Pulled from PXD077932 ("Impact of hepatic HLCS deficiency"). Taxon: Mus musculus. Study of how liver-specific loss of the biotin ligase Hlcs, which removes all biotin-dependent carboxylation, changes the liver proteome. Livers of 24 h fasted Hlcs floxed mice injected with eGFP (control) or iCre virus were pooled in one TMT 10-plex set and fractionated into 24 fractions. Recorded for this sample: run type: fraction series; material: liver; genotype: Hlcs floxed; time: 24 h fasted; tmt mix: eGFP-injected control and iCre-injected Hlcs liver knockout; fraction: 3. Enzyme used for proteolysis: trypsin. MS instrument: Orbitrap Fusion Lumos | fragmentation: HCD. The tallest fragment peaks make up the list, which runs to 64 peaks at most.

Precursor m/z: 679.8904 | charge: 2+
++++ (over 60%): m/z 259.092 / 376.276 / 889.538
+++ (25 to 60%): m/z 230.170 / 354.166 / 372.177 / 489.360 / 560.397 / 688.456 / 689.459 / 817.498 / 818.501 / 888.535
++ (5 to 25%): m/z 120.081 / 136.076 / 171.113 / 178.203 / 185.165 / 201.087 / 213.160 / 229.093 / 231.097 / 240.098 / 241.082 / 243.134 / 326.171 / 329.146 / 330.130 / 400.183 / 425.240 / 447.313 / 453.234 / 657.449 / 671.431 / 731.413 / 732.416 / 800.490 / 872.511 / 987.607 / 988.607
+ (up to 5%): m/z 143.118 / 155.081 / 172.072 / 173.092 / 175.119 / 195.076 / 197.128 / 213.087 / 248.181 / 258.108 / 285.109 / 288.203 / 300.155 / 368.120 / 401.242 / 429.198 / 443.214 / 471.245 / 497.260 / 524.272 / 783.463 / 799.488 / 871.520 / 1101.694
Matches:
#1 EELVAEQAIK[+229.1629], probability 50%
#2 EELVAEQALK[+229.1629], probability 50%
Mass alone cannot separate the I and L versions.
Precursor neutral mass: 1357.766 Da
Fragment ions under the best match: internal VA-CO (143.118); internal VA (171.113); internal AE-CO (173.092); internal LV-CO (185.165); internal AE (201.087); internal LV (213.160); cleaved tag (230.170); a2 (231.097); internal EQ-H2O (240.098); b2-H2O (241.082); internal EL (243.134); internal EQ (258.108); b2 (259.092); internal VAE (300.155); internal AEQ (329.146); b3-H2O (354.166); b3 (372.177); y1 (376.276); internal AEQA (400.183); b4-H2O (453.234); b4 (471.245); y2 (489.360); b5-H2O (524.272); y3 (560.397); y4-NH3 (671.431); y4 (688.456); y5-H2O (799.488); y5 (817.498); y6 (888.535); y7 (987.607)